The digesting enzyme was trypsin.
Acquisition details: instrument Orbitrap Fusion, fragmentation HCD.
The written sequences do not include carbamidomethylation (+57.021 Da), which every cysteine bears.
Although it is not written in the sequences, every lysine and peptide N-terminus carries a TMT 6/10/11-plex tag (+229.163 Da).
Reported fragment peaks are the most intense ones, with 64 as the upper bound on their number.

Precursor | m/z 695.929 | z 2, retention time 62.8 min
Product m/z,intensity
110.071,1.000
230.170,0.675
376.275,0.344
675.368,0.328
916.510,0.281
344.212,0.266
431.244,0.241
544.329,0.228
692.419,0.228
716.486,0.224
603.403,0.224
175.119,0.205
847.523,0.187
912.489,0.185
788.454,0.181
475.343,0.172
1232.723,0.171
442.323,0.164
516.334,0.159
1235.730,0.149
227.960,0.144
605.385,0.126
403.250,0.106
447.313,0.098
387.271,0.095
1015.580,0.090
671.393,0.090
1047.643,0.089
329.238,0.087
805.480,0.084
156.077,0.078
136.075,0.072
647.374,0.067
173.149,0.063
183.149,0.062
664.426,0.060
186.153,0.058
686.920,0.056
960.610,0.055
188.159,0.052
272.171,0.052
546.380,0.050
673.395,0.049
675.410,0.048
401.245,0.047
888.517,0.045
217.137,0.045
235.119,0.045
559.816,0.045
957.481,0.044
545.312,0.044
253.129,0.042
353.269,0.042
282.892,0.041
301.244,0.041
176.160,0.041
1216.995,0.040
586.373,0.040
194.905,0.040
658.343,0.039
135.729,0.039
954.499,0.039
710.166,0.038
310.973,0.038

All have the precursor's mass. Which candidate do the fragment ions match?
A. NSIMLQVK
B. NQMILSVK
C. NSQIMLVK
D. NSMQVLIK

NSIMLQVK, listed as A.

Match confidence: very strong
Matched peaks: tag ion = 230.17; b1 = 344.21; y1 = 376.28; a2 = 403.25; b2 = 431.24; y2 = 475.34; a3 = 516.33; b3 = 544.33; y3-NH3 = 586.37; y3 = 603.40; a4 = 647.37; b4-NH3 = 658.34; b4 = 675.37; precursor-H2O^2 = 686.92; y4 = 716.49; b5 = 788.45; y5 = 847.52; a6 = 888.52; b6 = 916.51; y6 = 960.61; b7 = 1015.58; y7 = 1047.64